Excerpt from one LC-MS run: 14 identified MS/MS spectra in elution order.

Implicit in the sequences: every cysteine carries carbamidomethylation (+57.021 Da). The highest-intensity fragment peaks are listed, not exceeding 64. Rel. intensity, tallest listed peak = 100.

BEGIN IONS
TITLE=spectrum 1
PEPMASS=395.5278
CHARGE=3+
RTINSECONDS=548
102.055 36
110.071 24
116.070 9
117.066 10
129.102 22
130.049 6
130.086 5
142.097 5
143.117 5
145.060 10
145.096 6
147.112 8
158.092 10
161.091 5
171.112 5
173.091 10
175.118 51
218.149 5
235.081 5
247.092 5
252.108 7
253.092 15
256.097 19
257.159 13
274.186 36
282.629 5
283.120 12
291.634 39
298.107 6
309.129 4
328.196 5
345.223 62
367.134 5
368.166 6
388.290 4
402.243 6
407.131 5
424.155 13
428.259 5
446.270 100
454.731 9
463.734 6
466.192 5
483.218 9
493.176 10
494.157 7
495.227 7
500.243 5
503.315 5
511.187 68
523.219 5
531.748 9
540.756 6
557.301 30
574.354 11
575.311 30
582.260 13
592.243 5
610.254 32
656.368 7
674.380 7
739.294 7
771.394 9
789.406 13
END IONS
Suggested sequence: SGNHDVETAVR, probability 99%
Elemental formula: C47H77N17O19
Calculated mass: 1183.5582 Da
Share of listed intensity explained: 77%
Backbone bonds with an ion: 9 of 10
Order not shown by the fragments: S1-G2
Fragment assignments:
175.118,y1+
274.186,y2+
345.223,y3+
446.270,y4+
575.311,y5+
674.380,y6+
789.406,y7+
463.734,y8++
145.060,b2+
511.187,b5+
256.097,b5++
610.254,b6+
739.294,b7+
158.092,y1-NH3+
257.159,y2-NH3+
328.196,y3-NH3+
428.259,y4-H2O+
557.301,y5-H2O+
656.368,y6-H2O+
771.394,y7-H2O+
454.731,y8-H2O++
540.756,y10-NH3++
493.176,b5-H2O+
494.157,b5-NH3+
247.092,b5-H2O++
592.243,b6-H2O+
117.066,a2+
582.260,a6+
143.117,int AV-CO
145.096,int TA-CO
171.112,int AV
173.091,int TA
252.108,int NH
253.092,int HD
309.129,int GNH
367.134,int NHD
424.155,int GNHD
102.055,imm. E
110.071,imm. H

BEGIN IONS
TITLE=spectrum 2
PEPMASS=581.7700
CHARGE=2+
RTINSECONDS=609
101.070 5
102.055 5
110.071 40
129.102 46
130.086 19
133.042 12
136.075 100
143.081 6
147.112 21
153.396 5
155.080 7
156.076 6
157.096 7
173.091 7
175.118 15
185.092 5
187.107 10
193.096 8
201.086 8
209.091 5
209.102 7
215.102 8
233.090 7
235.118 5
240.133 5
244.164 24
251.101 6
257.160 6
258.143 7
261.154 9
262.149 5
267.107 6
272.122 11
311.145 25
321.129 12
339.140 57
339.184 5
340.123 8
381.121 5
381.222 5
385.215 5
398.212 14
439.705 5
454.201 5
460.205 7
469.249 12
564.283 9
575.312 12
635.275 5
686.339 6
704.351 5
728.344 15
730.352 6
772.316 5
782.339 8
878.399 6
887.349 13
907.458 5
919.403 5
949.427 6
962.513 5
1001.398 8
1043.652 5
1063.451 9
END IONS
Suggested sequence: VDGYCVAHNK, probability 99%
Elemental formula: C49H75N15O16S
Calculated mass: 1161.5237 Da
Share of listed intensity explained: 45%
Backbone bonds with an ion: 8 of 9
Protein: Uncharacterized protein LOC116296511 (LOC116296511, A0A6P8HYL2)
Order not shown by the fragments: C5-V6
Fragment assignments:
147.112,y1+
261.154,y2+
398.212,y3+
469.249,y4+
728.344,y6+
1063.451,y9+
215.102,b2+
272.122,b3+
129.102,y1-H2O+
130.086,y1-NH3+
187.107,a2+
381.121,int GYC
110.071,imm. H
133.042,imm. C(cam)
136.075,imm. Y

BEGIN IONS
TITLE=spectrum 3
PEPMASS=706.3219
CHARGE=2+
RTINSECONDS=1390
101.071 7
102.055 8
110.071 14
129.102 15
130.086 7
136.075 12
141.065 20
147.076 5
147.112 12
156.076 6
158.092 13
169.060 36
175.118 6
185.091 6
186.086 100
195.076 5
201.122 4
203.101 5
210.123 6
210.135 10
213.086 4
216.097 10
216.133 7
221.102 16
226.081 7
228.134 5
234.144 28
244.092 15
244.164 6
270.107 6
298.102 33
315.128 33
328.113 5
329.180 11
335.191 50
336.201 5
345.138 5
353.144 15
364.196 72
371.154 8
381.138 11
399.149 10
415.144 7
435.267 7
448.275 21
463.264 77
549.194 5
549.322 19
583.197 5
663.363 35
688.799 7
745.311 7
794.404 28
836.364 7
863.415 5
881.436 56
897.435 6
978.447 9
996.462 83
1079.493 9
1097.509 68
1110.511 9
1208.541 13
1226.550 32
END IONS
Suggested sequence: ANETDSMNTLTSK, probability 99%
Elemental formula: C55H94N16O25S
Calculated mass: 1410.6297 Da
Share of listed intensity explained: 66%
Backbone bonds with an ion: 11 of 12
Protein: Ribosome-binding protein 1-like (LOC116301044, A0A6P8IH09)
Order not shown by the fragments: A1-N2
Fragment assignments:
147.112,y1+
234.144,y2+
335.191,y3+
448.275,y4+
549.322,y5+
663.363,y6+
794.404,y7+
881.436,y8+
996.462,y9+
1097.509,y10+
1226.550,y11+
186.086,b2+
315.128,b3+
129.102,y1-H2O+
130.086,y1-NH3+
216.133,y2-H2O+
978.447,y9-H2O+
1079.493,y10-H2O+
1208.541,y11-H2O+
169.060,b2-NH3+
298.102,b3-NH3+
399.149,b4-NH3+
158.092,a2+
216.097,int NT
226.081,int NE-H2O
244.092,int NE
329.180,int NTL
345.138,int NET
102.055,imm. E

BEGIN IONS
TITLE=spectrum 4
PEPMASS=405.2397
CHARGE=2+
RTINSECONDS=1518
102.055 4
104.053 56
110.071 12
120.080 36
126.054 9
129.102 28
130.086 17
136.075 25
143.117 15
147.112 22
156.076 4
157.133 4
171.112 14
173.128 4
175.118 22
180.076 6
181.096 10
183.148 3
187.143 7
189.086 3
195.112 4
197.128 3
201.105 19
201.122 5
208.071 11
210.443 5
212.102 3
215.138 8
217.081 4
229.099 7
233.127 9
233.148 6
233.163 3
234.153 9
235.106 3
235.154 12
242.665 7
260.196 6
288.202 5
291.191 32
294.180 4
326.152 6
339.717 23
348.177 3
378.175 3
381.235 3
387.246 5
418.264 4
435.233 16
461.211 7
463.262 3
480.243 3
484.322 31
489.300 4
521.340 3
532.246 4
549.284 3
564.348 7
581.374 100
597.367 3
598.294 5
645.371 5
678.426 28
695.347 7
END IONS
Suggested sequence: MPPPVIR, probability 95%
Elemental formula: C37H64N10O8S
Calculated mass: 808.4629 Da
Share of listed intensity explained: 49%
Backbone bonds with an ion: 5 of 6
Protein: fumarate hydratase (LOC116294387, A0A6P8HN98)
Order not shown by the fragments: P4-V5
Fragment assignments:
175.118,y1+
288.202,y2+
484.322,y4+
242.665,y4++
581.374,y5+
291.191,y5++
678.426,y6+
339.717,y6++
229.099,b2+
326.152,b3+
234.153,y4-NH3++
564.348,y5-NH3+
201.105,a2+
195.112,int PP
197.128,int PV
294.180,int PPV
104.053,imm. M

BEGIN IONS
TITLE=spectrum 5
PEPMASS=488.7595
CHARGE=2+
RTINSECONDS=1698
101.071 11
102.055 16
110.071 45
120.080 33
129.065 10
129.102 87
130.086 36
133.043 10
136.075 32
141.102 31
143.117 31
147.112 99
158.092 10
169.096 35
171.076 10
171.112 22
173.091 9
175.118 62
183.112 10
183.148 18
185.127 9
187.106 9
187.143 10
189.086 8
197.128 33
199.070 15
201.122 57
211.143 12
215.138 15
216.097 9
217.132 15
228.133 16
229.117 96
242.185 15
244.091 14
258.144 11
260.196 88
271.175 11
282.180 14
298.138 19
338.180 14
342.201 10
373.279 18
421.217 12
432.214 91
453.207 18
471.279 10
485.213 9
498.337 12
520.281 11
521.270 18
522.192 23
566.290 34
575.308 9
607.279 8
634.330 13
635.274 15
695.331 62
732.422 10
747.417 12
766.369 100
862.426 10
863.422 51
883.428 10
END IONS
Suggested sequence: IPAEIYDR, probability 99%
Elemental formula: C44H69N11O14
Calculated mass: 975.5025 Da
Share of listed intensity explained: 32%
Backbone bonds with an ion: 6 of 7
Protein: Programmed cell death protein 10-like (LOC116303032, A0A6P8IPP4)
Order not shown by the fragments: Y6-D7
Fragment assignments:
175.118,y1+
453.207,y3+
566.290,y4+
695.331,y5+
766.369,y6+
863.422,y7+
432.214,y7++
211.143,b2+
282.180,b3+
158.092,y1-NH3+
183.148,a2+
298.138,int PAE
102.055,imm. E
136.075,imm. Y

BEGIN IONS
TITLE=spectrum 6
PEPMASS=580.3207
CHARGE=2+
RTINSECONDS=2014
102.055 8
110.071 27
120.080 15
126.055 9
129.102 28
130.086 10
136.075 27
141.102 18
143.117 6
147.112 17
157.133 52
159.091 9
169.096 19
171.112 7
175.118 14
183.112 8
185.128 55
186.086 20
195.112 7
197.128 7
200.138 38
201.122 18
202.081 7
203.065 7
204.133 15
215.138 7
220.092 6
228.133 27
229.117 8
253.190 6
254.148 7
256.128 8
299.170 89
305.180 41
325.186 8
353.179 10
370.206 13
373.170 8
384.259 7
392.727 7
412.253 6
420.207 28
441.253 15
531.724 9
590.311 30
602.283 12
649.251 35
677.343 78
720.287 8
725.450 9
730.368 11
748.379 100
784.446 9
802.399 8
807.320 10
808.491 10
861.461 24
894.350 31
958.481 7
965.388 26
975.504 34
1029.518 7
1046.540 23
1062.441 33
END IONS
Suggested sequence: IANLASGLDTGK, probability 99%
Elemental formula: C49H86N14O18
Calculated mass: 1158.6245 Da
Share of listed intensity explained: 64%
Backbone bonds with an ion: 10 of 11
Protein: Sodium/potassium-transporting ATPase subunit alpha (LOC116291703, A0A6P8HIS4)
Order not shown by the fragments: G7-L8
Fragment assignments:
147.112,y1+
204.133,y2+
305.180,y3+
420.207,y4+
590.311,y6+
677.343,y7+
748.379,y8+
861.461,y9+
975.504,y10+
1046.540,y11+
185.128,b2+
299.170,b3+
412.253,b4+
129.102,y1-H2O+
130.086,y1-NH3+
730.368,y8-H2O+
958.481,y10-NH3+
1029.518,y11-NH3+
157.133,a2+
384.259,a4+
143.117,int GL-CO
171.112,int GL
186.086,int AN
200.138,int NL-CO
201.122,int LD-CO
228.133,int NL
229.117,int LD
370.206,int ANLA
373.170,int SGLD

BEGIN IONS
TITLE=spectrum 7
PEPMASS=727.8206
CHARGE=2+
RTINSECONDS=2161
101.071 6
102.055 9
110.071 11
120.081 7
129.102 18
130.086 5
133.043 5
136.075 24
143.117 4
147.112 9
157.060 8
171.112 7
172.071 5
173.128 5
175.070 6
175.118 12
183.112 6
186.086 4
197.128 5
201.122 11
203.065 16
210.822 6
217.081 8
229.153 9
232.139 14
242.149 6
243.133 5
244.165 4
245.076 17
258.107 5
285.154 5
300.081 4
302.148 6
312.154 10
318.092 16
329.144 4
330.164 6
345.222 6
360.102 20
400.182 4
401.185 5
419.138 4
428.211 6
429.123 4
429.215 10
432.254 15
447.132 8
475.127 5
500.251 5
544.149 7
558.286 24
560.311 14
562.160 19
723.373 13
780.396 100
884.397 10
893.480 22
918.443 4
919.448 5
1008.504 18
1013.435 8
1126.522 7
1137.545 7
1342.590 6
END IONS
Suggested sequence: SDDEDIGYQSLGR, probability 99%
Elemental formula: C59H91N17O26
Calculated mass: 1453.6321 Da
Share of listed intensity explained: 64%
Backbone bonds with an ion: 11 of 12
Protein: Rootletin-like isoform X1 (LOC116290534, A0A6P8HCS5)
Order not shown by the fragments: S1-D2
Fragment assignments:
175.118,y1+
232.139,y2+
345.222,y3+
432.254,y4+
560.311,y5+
723.373,y6+
780.396,y7+
893.480,y8+
1008.504,y9+
1137.545,y10+
203.065,b2+
318.092,b3+
447.132,b4+
562.160,b5+
300.081,b3-H2O+
429.123,b4-H2O+
544.149,b5-H2O+
175.070,a2+
419.138,a4+
143.117,int IG-CO
171.112,int IG
173.128,int SL-CO
183.112,int SL-H2O
201.122,int SL
217.081,int DE-CO
245.076,int DE
360.102,int DDE
475.127,int DDED
101.071,imm. Q
102.055,imm. E
136.075,imm. Y

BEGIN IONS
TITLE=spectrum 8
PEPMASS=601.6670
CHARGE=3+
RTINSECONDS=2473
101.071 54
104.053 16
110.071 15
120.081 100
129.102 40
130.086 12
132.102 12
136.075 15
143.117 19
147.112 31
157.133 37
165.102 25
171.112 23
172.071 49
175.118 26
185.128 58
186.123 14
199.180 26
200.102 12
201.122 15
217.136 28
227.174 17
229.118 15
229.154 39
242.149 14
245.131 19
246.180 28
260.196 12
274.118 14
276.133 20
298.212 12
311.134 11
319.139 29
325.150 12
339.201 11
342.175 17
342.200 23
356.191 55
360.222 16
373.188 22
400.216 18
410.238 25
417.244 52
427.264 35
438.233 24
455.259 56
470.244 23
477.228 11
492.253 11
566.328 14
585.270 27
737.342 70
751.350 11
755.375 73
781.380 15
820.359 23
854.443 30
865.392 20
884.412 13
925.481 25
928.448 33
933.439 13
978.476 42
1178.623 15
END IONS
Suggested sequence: LAIAQQGPVAVGIDASHR, probability 99%
Elemental formula: C78H131N25O24
Calculated mass: 1801.9799 Da
Share of listed intensity explained: 23%
Backbone bonds with an ion: 9 of 17
Protein: Digestive cysteine proteinase 2-like (LOC116287294, A0A6P8H074)
Order not shown by the fragments: L1-A2, A4-Q6, G7-V9, G12-I13, A15-H17
Fragment assignments:
175.118,y1+
470.244,y4+
585.270,y5+
755.375,y7+
854.443,y8+
925.481,y9+
1178.623,y12+
185.128,b2+
298.212,b3+
157.133,a2+
101.071,imm. Q
110.071,imm. H

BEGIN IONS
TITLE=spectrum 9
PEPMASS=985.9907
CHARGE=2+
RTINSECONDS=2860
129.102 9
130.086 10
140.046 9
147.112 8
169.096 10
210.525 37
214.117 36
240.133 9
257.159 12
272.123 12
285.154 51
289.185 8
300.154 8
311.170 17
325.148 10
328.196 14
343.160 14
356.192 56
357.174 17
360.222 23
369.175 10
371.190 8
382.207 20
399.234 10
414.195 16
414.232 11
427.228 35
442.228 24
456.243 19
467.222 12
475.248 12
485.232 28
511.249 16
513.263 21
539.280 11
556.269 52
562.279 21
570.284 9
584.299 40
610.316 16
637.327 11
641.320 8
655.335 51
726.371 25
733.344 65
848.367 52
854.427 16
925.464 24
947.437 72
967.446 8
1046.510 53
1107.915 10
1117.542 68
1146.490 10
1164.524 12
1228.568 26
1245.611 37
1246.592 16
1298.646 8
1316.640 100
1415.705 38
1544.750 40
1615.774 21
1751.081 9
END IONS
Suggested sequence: AAAAAAEVAQAVVDGNSDAAAK, probability 99%
Elemental formula: C81H135N25O32
Calculated mass: 1969.9705 Da
Share of listed intensity explained: 71%
Backbone bonds with an ion: 17 of 21
Protein: Uncharacterized protein LOC116305141 (LOC116305141, A0A1D8RAC7)
Order not shown by the fragments: G15-N16
Fragment assignments:
147.112,y1+
289.185,y3+
360.222,y4+
475.248,y5+
562.279,y6+
733.344,y8+
848.367,y9+
947.437,y10+
1046.510,y11+
1117.542,y12+
1245.611,y13+
1316.640,y14+
1415.705,y15+
1544.750,y16+
1615.774,y17+
214.117,b3+
285.154,b4+
356.192,b5+
427.228,b6+
556.269,b7+
655.335,b8+
726.371,b9+
854.427,b10+
925.464,b11+
129.102,y1-H2O+
130.086,y1-NH3+
1228.568,y13-NH3+
637.327,b8-H2O+
257.159,a4+
328.196,a5+
399.234,a6+
272.123,int AAE
300.154,int AEV
343.160,int AAAE
371.190,int AAEV

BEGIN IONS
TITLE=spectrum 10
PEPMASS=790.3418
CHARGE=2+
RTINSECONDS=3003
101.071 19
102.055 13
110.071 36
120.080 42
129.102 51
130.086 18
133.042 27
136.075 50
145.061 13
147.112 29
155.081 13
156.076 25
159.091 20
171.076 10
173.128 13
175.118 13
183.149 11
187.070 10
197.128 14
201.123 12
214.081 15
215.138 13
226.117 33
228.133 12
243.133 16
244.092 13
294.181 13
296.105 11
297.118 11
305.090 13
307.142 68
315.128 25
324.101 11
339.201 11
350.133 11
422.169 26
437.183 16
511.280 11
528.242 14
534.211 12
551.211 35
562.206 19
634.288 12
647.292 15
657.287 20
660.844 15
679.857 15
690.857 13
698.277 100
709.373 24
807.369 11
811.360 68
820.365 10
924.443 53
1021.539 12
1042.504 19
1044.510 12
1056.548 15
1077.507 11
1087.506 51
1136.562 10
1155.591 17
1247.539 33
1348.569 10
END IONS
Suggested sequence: GSSTCYLIFEDCK, probability 99%
Elemental formula: C67H102N16O24S2
Calculated mass: 1578.6694 Da
Share of listed intensity explained: 54%
Backbone bonds with an ion: 10 of 12
Protein: Short-chain specific acyl-CoA dehydrogenase, mitochondrial (LOC116288799, A0A6P8H554)
Order not shown by the fragments: G1-S2, S3-T4
Fragment assignments:
147.112,y1+
307.142,y2+
422.169,y3+
551.211,y4+
698.277,y5+
811.360,y6+
924.443,y7+
1087.506,y8+
1247.539,y9+
145.061,b2+
129.102,y1-H2O+
130.086,y1-NH3+
214.081,b3-H2O+
315.128,b4-H2O+
296.105,int CY-CO
324.101,int CY
437.183,int CYL
102.055,imm. E
120.080,imm. F
133.042,imm. C(cam)
136.075,imm. Y

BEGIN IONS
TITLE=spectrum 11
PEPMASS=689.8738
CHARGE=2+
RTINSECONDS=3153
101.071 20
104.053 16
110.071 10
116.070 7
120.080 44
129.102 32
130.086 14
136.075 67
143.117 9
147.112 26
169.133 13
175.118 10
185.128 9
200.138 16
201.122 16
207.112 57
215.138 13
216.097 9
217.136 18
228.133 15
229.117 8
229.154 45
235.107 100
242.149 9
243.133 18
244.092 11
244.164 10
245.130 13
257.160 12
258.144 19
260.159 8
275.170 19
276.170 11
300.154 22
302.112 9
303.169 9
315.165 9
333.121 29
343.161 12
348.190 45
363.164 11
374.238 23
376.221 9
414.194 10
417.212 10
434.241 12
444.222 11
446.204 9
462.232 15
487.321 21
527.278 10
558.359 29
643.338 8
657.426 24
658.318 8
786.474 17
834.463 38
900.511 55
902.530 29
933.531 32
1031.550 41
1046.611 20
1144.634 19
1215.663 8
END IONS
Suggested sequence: YALMNEVALVQK, probability 99%
Elemental formula: C62H103N15O18S
Calculated mass: 1377.7326 Da
Share of listed intensity explained: 63%
Backbone bonds with an ion: 11 of 11
Protein: Rootletin-like isoform X1 (LOC116290534, A0A6P8HCS5)
Order not shown by the fragments: none
Fragment assignments:
147.112,y1+
275.170,y2+
374.238,y3+
487.321,y4+
558.359,y5+
657.426,y6+
786.474,y7+
900.511,y8+
1031.550,y9+
1144.634,y10+
1215.663,y11+
235.107,b2+
348.190,b3+
129.102,y1-H2O+
130.086,y1-NH3+
257.160,y2-H2O+
258.144,y2-NH3+
207.112,a2+
185.128,int AL
200.138,int VQ-CO
201.122,int EV-CO
216.097,int NE-CO
217.136,int LM-CO
228.133,int VQ
229.117,int EV
244.092,int NE
245.130,int LM
300.154,int EVA
343.161,int NEV
414.194,int NEVA
101.071,imm. Q
104.053,imm. M
136.075,imm. Y

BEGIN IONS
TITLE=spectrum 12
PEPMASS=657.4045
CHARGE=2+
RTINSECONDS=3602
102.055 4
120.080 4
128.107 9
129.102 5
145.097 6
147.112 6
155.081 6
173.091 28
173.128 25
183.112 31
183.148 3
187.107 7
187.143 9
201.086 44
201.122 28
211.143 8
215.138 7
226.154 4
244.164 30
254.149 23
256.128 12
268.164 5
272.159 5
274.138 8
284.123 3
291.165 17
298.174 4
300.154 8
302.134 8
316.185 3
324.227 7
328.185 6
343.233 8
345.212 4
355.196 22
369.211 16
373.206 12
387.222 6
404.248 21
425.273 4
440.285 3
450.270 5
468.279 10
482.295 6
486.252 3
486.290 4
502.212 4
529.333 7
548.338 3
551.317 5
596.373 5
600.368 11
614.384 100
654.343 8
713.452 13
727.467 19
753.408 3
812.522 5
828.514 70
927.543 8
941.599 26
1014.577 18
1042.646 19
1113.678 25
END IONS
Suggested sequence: VTATITIPIIGSK, probability 99%
Elemental formula: C60H108N14O18
Calculated mass: 1312.7966 Da
Share of listed intensity explained: 72%
Backbone bonds with an ion: 9 of 12
Protein: Uncharacterized protein LOC116303311 (LOC116303311, A0A6P8INS9)
Order not shown by the fragments: V1-T2, P8-I9, G11-S12
Fragment assignments:
147.112,y1+
291.165,y3+
404.248,y4+
614.384,y6+
727.467,y7+
828.514,y8+
941.599,y9+
1042.646,y10+
1113.678,y11+
201.122,b2+
272.159,b3+
373.206,b4+
486.290,b5+
129.102,y1-H2O+
274.138,y3-NH3+
387.222,y4-NH3+
596.373,y6-H2O+
548.338,y11-H2O++
183.112,b2-H2O+
254.149,b3-H2O+
355.196,b4-H2O+
468.279,b5-H2O+
173.128,a2+
244.164,a3+
345.212,a4+
145.097,int TA-CO
155.081,int TA-H2O
173.091,int TA
183.148,int IP-CO
187.143,int TI-CO
211.143,int IP
215.138,int TI
298.174,int TIT-H2O
316.185,int TIT
324.227,int IPI
425.273,int ITIP

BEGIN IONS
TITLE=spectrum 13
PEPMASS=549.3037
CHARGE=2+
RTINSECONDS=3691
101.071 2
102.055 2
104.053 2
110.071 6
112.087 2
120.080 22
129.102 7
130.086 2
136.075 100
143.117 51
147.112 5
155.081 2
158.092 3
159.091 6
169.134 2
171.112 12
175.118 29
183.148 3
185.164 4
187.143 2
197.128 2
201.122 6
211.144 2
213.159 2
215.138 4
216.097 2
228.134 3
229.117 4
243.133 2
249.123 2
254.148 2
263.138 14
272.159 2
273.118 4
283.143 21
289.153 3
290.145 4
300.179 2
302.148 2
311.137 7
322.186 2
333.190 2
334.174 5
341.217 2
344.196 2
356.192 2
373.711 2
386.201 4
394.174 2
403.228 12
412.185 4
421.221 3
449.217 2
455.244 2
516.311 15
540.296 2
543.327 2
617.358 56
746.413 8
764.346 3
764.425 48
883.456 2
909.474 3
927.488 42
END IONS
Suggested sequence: GIYFTLLDR, probability 99%
Elemental formula: C52H80N12O14
Calculated mass: 1096.5917 Da
Share of listed intensity explained: 83%
Backbone bonds with an ion: 7 of 8
Protein: Acyl-CoA dehydrogenase family member 10-like (LOC116292790, A0A6P8HTJ2)
Order not shown by the fragments: G1-I2
Fragment assignments:
175.118,y1+
290.145,y2+
403.228,y3+
516.311,y4+
617.358,y5+
764.425,y6+
927.488,y7+
171.112,b2+
334.174,b3+
158.092,y1-NH3+
273.118,y2-NH3+
386.201,y3-NH3+
300.179,y5-H2O++
746.413,y6-H2O+
373.711,y6-H2O++
909.474,y7-H2O+
455.244,y7-H2O++
143.117,a2+
540.296,precursor-H2O++
187.143,int TL-CO
197.128,int TL-H2O
201.122,int LD-CO
215.138,int TL
229.117,int LD
249.123,int FT
283.143,int YF-CO
311.137,int YF
394.174,int YFT-H2O
412.185,int YFT
112.087,imm. R-NH3
120.080,imm. F
136.075,imm. Y

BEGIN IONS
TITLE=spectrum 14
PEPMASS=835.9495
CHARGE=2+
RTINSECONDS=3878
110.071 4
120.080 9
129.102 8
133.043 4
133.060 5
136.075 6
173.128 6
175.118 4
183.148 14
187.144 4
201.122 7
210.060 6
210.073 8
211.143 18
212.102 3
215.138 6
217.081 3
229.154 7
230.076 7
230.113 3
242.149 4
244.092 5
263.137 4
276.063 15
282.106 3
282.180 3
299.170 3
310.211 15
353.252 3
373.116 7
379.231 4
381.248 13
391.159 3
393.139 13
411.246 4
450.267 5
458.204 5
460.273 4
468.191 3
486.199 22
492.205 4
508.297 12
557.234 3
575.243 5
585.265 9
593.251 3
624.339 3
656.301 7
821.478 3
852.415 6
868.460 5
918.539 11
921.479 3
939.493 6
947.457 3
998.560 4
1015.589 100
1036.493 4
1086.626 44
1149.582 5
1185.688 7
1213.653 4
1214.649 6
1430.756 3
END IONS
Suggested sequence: DCPLVAPPPPIEIPR, probability 99%
Elemental formula: C76H123N19O21S
Calculated mass: 1669.8862 Da
Share of listed intensity explained: 61%
Backbone bonds with an ion: 9 of 14
Protein: Androglobin-like isoform X1 (LOC116305313, A0A6P8IUS6)
Order not shown by the fragments: D1-C2, P10-P14
Fragment assignments:
175.118,y1+
821.478,y7+
411.246,y7++
918.539,y8+
1015.589,y9+
508.297,y9++
1086.626,y10+
1185.688,y11+
276.063,b2+
373.116,b3+
486.199,b4+
585.265,b5+
656.301,b6+
947.457,b9+
998.560,y9-NH3+
468.191,b4-H2O+
458.204,a4+
183.148,int PL-CO
211.143,int PL
310.211,int PLV
381.248,int PLVA
133.043,imm. C(cam)

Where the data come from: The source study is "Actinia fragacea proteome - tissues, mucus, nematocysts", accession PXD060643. The analysed material came from Actinia fragacea. The sample: extract: SDT buffer protein extract, trypsin digest. Protease used: trypsin. Mass spectrometer used: Q Exactive HF.